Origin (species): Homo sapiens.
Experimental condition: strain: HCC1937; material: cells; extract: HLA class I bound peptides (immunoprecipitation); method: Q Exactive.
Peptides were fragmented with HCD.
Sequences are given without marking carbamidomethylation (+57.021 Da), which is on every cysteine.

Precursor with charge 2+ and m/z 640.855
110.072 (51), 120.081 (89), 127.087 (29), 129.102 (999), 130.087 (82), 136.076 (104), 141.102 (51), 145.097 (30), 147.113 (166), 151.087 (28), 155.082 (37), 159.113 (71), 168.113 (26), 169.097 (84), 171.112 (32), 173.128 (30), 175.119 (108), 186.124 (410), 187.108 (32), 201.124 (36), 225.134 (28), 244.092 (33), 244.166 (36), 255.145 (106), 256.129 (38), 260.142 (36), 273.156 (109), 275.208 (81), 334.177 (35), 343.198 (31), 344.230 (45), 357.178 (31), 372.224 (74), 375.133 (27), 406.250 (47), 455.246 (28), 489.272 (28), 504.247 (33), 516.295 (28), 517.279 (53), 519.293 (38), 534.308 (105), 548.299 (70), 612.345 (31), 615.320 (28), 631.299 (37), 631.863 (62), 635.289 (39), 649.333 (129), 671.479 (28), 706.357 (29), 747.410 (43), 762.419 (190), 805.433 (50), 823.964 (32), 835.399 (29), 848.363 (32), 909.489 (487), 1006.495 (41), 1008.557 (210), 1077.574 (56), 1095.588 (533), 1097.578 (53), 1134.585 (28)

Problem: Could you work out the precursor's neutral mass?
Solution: Evaluating 2 × (m/z − 1.00728) gives 1279.695 Da.

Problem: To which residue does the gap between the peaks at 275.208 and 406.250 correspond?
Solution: A difference of 131.042 is observed; it matches methionine (M), residue mass 131.040.

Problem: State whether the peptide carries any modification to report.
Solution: Nope.

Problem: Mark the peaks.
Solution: 129.102 y1-H2O; 1095.588 y9; 909.489 y7; 186.124 b2; 1008.557 y8; 762.419 y6; 147.113 y1; 649.333 y5; 273.156 b3; 255.145 b3-H2O; 534.308 y4; 120.081 F immonium; 169.097 b2-NH3; 130.087 y1-NH3; 275.208 y2; 372.224 b4; 159.113 int(SV-CO); 548.299 y9++; 1077.574 y9-H2O; 517.279 y4-NH3; 406.250 y3; 344.230 a4; 747.410 b7; 1006.495 b9; 519.293 b5; 256.129 b3-NH3; 260.142 int(MK); 334.177 int(SVF); 504.247 int(FLDQ); 244.092 int(DQ); 187.108 int(SV); 612.345 y10++; 357.178 int(LDQ); 516.295 y4-H2O; 455.246 y7++; 375.133 int(DQM); 168.113 b2-H2O

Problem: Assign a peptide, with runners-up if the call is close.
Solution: {"GKSVFLDQMKK": "99%"}

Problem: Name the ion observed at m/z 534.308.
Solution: You are looking at y4 at m/z 534.308, which corresponds to the last 4 residues (QMKK), charge 1+.

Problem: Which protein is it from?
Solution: eIF5-mimic protein 1 (BZW2, Q9Y6E2), residues 390 to 400.

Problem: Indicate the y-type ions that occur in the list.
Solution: y1, y2, y3, y4, y5, y6, y7, y8, y9 and y10.

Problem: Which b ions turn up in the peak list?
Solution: b2, b3, b4, b5, b7 and b9.